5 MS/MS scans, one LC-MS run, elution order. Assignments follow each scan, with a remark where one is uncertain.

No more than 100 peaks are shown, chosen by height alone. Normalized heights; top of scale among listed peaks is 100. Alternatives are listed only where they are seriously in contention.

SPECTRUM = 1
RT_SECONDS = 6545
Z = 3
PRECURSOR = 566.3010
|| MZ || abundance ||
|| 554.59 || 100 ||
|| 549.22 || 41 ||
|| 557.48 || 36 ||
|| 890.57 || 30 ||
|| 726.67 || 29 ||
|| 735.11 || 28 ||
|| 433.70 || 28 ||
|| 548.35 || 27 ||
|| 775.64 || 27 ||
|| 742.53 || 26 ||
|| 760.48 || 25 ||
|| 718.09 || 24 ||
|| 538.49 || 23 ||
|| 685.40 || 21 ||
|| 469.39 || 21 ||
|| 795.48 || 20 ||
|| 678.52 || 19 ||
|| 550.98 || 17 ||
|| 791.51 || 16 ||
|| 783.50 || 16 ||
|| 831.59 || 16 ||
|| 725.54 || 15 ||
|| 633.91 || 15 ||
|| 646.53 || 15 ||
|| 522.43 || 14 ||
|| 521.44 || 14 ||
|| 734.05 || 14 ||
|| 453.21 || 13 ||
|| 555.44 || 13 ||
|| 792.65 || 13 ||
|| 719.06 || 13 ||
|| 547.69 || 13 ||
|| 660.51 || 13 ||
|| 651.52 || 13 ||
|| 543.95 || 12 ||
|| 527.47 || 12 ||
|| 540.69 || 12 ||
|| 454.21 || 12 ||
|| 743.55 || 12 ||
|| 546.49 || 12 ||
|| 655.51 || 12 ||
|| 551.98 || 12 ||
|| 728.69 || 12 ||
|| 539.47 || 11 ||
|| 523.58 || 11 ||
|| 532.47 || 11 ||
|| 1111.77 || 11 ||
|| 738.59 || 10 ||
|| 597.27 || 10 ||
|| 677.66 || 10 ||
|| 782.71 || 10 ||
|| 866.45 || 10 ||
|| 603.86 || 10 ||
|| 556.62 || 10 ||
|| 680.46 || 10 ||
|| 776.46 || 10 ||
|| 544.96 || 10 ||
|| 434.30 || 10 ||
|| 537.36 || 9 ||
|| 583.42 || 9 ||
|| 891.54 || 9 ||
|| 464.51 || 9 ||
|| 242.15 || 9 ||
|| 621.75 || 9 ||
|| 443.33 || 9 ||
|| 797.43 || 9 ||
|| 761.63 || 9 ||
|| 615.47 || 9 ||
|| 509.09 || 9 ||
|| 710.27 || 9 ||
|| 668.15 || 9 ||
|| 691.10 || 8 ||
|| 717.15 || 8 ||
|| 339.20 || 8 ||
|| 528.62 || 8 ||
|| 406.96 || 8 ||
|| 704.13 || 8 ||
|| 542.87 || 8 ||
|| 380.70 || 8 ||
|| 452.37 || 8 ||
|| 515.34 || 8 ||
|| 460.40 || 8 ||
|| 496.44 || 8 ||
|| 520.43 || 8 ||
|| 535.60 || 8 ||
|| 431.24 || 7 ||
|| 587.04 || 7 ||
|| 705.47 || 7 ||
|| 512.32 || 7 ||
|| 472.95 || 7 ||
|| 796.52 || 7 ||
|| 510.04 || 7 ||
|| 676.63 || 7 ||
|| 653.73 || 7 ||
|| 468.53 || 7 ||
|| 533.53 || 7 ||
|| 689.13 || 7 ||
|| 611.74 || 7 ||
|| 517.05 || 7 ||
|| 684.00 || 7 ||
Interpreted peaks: 431.24 is y5; 532.47 is y6 +T; 646.53 is y7 +N; 760.48 is y8 +N; 380.70 is y8 2+; 831.59 is y9 +A; 680.46 is b6; 795.48 is b7 +D; 866.45 is b8 +A; 469.39 is b9 2+ +A; 583.42 is b11 2+ +NN; 633.91 is b12 2+ +T; 691.10 is b14 2+ +GG; 726.67 is b15 2+ +A; 515.34 is y6-NH3; 549.22 is b5-H2O; 460.40 is b9-H2O 2+; 761.63 is y8 13C; 796.52 is b7 13C
Top candidate: (+26.02)-LANEILDAANNTGGAVK - 0.60

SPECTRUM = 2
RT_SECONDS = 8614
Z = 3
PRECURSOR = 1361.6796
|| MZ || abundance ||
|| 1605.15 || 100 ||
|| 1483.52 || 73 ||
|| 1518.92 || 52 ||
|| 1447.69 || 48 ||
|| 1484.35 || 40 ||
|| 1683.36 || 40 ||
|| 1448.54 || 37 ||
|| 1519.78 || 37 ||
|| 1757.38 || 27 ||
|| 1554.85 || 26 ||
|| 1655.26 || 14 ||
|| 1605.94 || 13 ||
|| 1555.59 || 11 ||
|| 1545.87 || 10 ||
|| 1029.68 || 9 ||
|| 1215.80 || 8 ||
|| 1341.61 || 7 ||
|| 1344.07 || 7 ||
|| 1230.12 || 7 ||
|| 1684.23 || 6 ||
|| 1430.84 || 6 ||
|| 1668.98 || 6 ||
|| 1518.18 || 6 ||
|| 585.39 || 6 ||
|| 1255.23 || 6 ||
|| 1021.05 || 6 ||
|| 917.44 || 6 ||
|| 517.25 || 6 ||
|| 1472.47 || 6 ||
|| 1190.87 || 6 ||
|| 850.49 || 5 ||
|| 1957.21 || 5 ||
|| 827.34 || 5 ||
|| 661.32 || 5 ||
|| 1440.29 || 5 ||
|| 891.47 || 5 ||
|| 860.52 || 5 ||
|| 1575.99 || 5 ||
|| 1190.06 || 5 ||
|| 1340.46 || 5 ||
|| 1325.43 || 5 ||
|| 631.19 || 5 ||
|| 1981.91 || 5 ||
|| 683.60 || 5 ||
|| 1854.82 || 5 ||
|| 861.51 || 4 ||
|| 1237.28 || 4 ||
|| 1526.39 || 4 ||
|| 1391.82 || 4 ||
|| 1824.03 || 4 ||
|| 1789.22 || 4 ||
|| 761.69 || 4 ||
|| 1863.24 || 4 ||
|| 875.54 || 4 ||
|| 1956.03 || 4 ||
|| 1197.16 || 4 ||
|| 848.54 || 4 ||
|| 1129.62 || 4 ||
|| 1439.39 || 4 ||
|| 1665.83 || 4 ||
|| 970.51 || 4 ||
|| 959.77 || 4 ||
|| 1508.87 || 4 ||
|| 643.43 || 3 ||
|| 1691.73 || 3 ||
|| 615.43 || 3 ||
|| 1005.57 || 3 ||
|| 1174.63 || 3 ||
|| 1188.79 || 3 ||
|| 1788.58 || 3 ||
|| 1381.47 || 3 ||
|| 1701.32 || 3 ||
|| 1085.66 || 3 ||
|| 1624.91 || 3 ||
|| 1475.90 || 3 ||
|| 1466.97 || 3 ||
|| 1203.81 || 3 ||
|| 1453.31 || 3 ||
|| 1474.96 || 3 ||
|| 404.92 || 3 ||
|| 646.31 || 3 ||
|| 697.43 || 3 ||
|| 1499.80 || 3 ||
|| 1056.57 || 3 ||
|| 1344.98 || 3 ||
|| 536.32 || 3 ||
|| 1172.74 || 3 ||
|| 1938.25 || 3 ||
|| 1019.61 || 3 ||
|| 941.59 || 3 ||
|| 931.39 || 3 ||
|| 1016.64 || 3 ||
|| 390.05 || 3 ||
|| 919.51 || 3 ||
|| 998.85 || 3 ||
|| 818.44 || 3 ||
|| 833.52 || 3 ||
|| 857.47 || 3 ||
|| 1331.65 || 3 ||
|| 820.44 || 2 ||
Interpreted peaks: 646.31 is y6; 818.44 is y8 +DG; 1056.57 is y20 2+; 1029.68 is b19 2+
Top candidate: VDITSQN(+0.98)HGYAIDIDSLKSTDLEVTHLALNDGTVEGLK - 0.45; else VDITSQNHGYAIDIDSLKSTDLEVTHLALNDGTVEGLK with an M+1 precursor - 0.15; else VDITSQ(+0.98)NHGYAIDIDSLKSTDLEVTHLALNDGTVEGLK - 0.15

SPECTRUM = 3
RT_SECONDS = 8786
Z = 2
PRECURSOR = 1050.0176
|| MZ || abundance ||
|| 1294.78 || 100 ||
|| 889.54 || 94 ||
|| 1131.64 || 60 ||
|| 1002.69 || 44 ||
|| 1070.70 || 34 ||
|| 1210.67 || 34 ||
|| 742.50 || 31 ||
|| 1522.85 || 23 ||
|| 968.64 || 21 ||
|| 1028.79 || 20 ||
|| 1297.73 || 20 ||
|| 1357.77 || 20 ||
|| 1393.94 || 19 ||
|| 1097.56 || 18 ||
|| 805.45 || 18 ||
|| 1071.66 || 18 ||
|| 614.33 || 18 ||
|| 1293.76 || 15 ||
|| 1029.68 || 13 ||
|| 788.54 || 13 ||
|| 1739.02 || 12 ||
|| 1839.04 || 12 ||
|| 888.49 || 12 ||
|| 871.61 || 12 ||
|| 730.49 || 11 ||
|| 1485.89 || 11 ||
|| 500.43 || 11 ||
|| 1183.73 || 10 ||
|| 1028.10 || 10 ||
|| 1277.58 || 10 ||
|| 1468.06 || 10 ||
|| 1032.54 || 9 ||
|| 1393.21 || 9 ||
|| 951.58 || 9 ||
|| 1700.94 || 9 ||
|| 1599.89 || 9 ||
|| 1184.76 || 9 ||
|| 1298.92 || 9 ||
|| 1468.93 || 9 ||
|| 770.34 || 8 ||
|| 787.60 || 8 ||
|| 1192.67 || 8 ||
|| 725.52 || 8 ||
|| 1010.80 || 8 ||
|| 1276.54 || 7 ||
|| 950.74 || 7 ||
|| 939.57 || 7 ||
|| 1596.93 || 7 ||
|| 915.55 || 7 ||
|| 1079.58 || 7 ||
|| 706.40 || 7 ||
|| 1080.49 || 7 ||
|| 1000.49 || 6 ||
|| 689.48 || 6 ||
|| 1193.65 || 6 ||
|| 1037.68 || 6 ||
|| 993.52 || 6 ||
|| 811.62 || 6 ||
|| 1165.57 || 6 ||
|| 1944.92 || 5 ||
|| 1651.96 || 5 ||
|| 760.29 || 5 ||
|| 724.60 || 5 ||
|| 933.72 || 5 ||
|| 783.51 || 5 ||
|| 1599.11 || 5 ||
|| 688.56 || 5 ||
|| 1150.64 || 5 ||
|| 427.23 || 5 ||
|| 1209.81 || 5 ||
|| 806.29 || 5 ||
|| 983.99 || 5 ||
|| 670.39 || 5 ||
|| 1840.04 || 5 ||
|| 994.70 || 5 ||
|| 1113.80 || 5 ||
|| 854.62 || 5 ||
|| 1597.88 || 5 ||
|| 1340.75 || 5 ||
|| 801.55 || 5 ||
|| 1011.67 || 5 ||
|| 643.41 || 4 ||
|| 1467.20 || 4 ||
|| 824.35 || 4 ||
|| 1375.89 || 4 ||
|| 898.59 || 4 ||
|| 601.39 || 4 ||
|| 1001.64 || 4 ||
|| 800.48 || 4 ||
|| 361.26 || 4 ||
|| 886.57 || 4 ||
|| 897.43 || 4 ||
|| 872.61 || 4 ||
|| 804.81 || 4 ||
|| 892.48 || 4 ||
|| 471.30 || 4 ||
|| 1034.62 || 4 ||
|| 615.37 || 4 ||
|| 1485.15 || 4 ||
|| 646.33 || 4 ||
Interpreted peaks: 500.43 is y4; 614.33 is y5 +N; 742.50 is y6 +Q; 889.54 is y7 +F; 1002.69 is y8 +I; 1131.64 is y9 +E; 1294.78 is y10 +Y; 1393.94 is y11 +V; 1522.85 is y12 +E; 1651.96 is y13 +E; 1739.02 is y14 +S; 361.26 is b3 +FNV; 706.40 is b6 +SEE; 805.45 is b7 +V; 968.64 is b8 +Y; 1097.56 is b9 +E; 1210.67 is b10 +I; 1357.77 is b11 +F; 1485.89 is b12 +Q; 1599.89 is b13 +N; 1700.94 is b14 +T; 1944.92 is b16 +ML; 725.52 is y6-NH3; 871.61 is y7-H2O; 1113.80 is y9-H2O; 1375.89 is y11-H2O; 689.48 is b6-NH3; 787.60 is b7-H2O; 788.54 is b7-NH3; 951.58 is b8-NH3; 1079.58 is b9-H2O; 1192.67 is b10-H2O; 1340.75 is b11-NH3; 615.37 is y5 13C; 806.29 is b7 13C
Top candidate: FNVSEEVYEIFQNTMLK(+8.01) - 0.99
Monoisotopic mass: 2098.0172 Da | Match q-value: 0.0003

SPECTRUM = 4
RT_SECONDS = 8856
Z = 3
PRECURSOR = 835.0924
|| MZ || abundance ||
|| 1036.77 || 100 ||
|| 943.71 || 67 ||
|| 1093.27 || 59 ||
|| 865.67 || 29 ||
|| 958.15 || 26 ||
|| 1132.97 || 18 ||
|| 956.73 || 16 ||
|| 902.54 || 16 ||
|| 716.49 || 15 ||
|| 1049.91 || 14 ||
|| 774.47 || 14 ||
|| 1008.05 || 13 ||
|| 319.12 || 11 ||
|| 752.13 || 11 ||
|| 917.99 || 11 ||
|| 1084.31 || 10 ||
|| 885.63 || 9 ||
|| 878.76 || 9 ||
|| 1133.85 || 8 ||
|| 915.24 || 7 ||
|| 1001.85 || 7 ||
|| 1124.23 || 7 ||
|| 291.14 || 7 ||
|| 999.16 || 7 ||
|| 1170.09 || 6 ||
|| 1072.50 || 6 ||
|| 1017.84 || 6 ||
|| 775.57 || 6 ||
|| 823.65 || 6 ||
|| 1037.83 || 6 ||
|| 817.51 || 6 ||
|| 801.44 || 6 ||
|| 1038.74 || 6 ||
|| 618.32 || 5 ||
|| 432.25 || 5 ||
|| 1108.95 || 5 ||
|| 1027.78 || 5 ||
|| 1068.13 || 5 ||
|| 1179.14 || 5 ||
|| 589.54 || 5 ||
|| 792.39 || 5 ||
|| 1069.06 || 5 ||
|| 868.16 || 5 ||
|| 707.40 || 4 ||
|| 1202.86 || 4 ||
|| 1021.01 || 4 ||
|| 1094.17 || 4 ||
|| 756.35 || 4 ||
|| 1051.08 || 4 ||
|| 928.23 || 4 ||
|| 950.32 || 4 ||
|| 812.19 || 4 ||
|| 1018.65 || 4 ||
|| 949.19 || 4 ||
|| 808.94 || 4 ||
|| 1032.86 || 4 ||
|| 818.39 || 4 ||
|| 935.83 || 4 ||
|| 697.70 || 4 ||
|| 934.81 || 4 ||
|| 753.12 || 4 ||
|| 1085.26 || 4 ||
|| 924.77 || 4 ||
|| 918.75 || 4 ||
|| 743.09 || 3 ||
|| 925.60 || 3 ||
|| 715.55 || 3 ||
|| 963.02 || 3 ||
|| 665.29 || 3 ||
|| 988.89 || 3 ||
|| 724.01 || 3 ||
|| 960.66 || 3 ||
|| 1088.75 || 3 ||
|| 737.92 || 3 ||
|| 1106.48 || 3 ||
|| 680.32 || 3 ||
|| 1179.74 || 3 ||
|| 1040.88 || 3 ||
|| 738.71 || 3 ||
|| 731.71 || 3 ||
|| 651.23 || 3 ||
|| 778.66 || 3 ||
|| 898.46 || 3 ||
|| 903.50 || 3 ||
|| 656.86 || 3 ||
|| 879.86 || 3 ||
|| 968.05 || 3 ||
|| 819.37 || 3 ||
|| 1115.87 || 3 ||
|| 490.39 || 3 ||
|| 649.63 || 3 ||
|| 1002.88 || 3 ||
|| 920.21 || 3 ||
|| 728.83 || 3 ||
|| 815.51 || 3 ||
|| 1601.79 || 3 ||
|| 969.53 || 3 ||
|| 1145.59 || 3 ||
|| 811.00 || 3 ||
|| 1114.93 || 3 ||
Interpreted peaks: 490.39 is y4; 589.54 is y5 +V; 774.47 is y7 +NA; 902.54 is y8 +Q; 943.71 is y18 2+; 1036.77 is y20 2+ +GE; 1093.27 is y21 2+ +L; 319.12 is b2 +(+26.02)-EY; 432.25 is b3 +L; 618.32 is b5 +GE; 716.49 is b13 2+; 752.13 is b14 2+ +A; 1601.79 is b15 +V; 801.44 is b15 2+; 958.15 is b18 2+ +QNA; 1179.14 is b22 2+; 885.63 is y8-NH3; 1084.31 is y21-H2O 2+; 291.14 is a2; 865.67 is y16 2+ or b16 2+; 775.57 is y7 13C; 903.50 is y8 13C
Top candidate: (+26.02)-EYLGEGVADDVKEAVQNAVETLK - 0.85
Monoisotopic mass: 2502.2490 Da | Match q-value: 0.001

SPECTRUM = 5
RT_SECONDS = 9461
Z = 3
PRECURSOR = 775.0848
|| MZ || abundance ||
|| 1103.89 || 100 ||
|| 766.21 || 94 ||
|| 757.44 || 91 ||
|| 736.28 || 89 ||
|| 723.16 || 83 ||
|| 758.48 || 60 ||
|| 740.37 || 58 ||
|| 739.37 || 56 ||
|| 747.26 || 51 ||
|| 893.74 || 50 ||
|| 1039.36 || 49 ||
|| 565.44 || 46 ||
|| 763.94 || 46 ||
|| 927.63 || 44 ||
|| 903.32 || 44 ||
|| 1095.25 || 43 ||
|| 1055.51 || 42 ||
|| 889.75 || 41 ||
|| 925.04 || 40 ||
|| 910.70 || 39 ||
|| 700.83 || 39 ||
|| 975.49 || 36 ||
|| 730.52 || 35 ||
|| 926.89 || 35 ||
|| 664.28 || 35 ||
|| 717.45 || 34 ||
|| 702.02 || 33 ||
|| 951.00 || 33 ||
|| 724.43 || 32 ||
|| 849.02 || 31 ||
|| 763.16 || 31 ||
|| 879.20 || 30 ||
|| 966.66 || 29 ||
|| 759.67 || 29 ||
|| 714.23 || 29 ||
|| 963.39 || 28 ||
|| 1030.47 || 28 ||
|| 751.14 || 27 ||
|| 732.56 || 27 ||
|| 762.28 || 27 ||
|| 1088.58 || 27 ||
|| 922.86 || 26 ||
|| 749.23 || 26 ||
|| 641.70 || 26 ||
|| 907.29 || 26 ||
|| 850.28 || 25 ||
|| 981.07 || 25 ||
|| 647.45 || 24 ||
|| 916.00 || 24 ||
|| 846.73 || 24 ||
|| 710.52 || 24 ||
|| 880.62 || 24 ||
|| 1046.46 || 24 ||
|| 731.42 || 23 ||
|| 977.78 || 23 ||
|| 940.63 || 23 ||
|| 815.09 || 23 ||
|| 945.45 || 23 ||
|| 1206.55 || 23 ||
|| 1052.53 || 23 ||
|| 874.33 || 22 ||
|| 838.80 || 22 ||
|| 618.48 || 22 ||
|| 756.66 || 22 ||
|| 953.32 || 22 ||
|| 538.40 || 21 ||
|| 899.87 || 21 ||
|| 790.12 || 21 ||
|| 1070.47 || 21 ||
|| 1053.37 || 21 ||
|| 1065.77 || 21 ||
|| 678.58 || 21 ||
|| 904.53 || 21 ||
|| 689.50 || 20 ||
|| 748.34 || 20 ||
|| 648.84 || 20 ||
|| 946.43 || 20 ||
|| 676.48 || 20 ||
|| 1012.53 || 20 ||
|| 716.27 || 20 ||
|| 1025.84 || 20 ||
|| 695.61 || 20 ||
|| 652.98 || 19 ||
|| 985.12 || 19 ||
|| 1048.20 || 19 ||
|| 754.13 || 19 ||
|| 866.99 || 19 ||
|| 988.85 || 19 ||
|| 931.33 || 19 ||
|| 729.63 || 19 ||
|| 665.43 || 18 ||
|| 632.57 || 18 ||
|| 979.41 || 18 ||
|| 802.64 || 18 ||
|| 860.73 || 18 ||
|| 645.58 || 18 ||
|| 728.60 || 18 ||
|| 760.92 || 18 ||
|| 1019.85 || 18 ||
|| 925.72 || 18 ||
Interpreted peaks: 766.21 is y6; 879.20 is y7 +L; 618.48 is y10 2+ +ENL; 565.44 is b5; 664.28 is b6 +V; 1088.58 is b9 +NFY; 723.16 is b12 2+ +ENL; 893.74 is b15 2+ +LNN; 1039.36 is b17 2+ +YK; 1103.89 is b18 2+ +E; 665.43 is b6 13C
Top candidate: (+26.02)-VLINVVNFYENLLNNYKEV - 0.85
Monoisotopic mass: 2322.2260 Da | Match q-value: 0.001

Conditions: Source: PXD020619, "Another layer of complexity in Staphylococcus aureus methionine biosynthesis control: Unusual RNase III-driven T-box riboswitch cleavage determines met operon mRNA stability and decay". Taxonomy: Staphylococcus aureus subsp. aureus str. Newman. Protease used: trypsin. Fragmented by CID. MS2 resolution: low (0.5 m/z tolerance).